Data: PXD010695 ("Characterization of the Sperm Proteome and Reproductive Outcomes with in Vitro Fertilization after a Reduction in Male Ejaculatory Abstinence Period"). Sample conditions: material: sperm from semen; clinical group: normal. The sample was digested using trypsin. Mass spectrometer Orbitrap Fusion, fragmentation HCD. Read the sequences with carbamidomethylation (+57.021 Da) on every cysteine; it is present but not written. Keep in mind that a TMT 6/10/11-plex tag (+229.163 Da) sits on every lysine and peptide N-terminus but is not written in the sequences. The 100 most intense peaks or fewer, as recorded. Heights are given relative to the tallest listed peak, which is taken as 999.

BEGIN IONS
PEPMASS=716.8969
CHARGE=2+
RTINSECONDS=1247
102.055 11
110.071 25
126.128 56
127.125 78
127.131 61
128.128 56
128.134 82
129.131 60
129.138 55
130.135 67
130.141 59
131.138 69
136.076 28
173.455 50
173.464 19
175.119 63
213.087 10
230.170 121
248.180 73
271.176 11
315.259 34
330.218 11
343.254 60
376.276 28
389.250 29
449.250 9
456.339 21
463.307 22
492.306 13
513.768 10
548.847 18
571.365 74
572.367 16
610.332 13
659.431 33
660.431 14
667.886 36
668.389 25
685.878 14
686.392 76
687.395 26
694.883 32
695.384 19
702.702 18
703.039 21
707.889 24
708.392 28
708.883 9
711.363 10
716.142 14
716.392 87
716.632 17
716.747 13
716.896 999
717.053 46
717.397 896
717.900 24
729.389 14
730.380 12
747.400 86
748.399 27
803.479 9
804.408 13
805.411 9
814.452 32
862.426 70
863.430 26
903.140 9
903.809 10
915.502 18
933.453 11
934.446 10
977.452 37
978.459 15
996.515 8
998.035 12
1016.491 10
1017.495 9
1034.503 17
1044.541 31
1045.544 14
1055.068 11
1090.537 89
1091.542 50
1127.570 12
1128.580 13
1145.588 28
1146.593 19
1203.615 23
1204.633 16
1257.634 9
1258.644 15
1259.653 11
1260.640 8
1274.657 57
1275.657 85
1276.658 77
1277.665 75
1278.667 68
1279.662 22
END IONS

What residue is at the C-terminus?
R, that is, arginine.

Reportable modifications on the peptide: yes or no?
Nope.

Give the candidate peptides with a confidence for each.
1. IIDDQTETIR - 99%

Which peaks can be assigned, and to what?
102.055: imm. E
126.128: reporter ion
127.125: reporter ion
127.131: reporter ion
128.128: reporter ion
128.134: reporter ion
129.131: reporter ion
129.138: reporter ion
130.135: reporter ion
130.141: reporter ion
131.138: reporter ion
175.119: y1
230.170: tag ion
271.176: y2-NH3
315.259: a1
343.254: b1
389.250: y3
456.339: b2
571.365: b3
572.367: b3 iso1
686.392: b4
687.395: b4 iso1
707.889: parent-H2O(2+)
708.392: parent-H2O(2+) iso1
716.896: parent(2+)
717.397: parent(2+) iso1
717.900: parent(2+) iso2
729.389: y6-H2O
747.400: y6
748.399: y6 iso1
814.452: b5
862.426: y7
863.430: y7 iso1
915.502: b6
977.452: y8
978.459: y8 iso1
1044.541: b7
1045.544: b7 iso1
1090.537: y9
1091.542: y9 iso1
1127.570: b8-H2O
1128.580: b8-H2O iso1
1145.588: b8
1146.593: b8 iso1